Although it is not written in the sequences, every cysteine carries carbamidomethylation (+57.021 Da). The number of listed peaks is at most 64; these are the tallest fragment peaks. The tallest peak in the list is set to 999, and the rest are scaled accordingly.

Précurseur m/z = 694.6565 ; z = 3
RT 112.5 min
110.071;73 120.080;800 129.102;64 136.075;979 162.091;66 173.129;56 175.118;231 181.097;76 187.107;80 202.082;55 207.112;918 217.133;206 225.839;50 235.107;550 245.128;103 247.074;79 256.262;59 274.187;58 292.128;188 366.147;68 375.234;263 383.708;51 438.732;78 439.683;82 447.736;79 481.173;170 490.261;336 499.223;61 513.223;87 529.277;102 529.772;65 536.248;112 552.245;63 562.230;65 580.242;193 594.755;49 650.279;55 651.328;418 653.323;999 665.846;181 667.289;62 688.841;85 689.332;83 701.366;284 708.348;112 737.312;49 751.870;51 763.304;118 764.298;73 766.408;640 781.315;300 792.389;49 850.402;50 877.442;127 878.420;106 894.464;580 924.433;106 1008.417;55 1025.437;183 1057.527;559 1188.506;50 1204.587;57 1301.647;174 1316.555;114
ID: SFMDVSNPFYQLYDTVR
Probability: 99%
PTMs: none; Molecular formula: C95H136N22O29S; Calculated monoisotopic mass: 2080.9564 Da; Error: -4.2 ppm; Matched intensity: 85%; Cleavages seen: 15 of 16; Species: Homo sapiens
Matched peaks: {"120.080": "imm. F", "136.075": "imm. Y", "175.118": "y1", "187.107": "int(VS)", "202.082": "int(SN)", "207.112": "a2", "217.133": "int(PF-CO)", "235.107": "b2", "245.128": "int(PF)", "247.074": "int(MD)", "274.187": "y2", "292.128": "int(YQ)", "366.147": "b3", "375.234": "y3", "383.708": "y6^2", "438.732": "y7-H2O^2", "447.736": "y7^2", "481.173": "b4", "490.261": "y4", "536.248": "int(PFYQ)", "552.245": "a5", "562.230": "b5-H2O", "580.242": "b5", "651.328": "y10^2", "653.323": "y5", "708.348": "y11^2", "751.870": "y12^2", "763.304": "b7-H2O", "766.408": "y6", "781.315": "b7", "792.389": "y13-H2O^2", "850.402": "y14-NH3^2", "877.442": "y7-NH3", "894.464": "y7", "924.433": "y15^2", "1008.417": "b9-NH3", "1025.437": "b9", "1057.527": "y8", "1188.506": "b10", "1204.587": "y9", "1301.647": "y10", "1316.555": "b11"}

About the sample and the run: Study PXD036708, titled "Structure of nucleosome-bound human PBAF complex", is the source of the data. Biological source: Homo sapiens. Sample conditions: strain: Expi293F; material: purified recombinant PBAF complex bound to acetylated nucleosome; treatment: DSS cross-linking with ADP-BeF3. Digestion was done with trypsin. Mass spectrometer Q Exactive, fragmentation HCD.